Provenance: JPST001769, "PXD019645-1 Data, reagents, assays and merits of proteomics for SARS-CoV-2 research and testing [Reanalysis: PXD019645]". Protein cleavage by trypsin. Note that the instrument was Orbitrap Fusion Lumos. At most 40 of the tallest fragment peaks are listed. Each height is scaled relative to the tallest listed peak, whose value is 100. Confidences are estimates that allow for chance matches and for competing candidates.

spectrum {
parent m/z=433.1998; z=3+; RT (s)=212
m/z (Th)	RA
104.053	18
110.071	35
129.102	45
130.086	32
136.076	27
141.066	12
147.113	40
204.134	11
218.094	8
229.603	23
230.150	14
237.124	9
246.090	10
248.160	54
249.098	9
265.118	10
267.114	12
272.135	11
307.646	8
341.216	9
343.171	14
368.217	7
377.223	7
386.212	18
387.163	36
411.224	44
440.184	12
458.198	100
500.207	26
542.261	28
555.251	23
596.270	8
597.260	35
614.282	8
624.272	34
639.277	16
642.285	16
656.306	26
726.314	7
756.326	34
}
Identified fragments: [(104.053, "M immonium"), (129.102, "y1-H2O+"), (130.086, "y1-NH3+"), (136.076, "Y immonium"), (147.113, "y1+"), (218.094, "internal NM-CO"), (229.603, "b4++"), (230.150, "y2-H2O+"), (237.124, "internal YT-CO"), (246.090, "internal NM"), (248.160, "y2+"), (265.118, "internal YT"), (272.135, "internal DR"), (343.171, "b3+"), (387.163, "internal DRD"), (411.224, "y3+"), (440.184, "b4-H2O+"), (458.198, "b4+"), (542.261, "y4+"), (555.251, "b5+"), (624.272, "b6-H2O+"), (639.277, "y5-NH3+"), (642.285, "b6+"), (656.306, "y5+"), (726.314, "y6-NH3+"), (756.326, "b7+")]
Leading candidate: ADRDPSNMYTK (99%)
Modified residues: none | Theoretical neutral mass: 1296.5769 Da | Precursor error: +0.6 ppm | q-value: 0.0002 | Observed mass: 1296.578 Da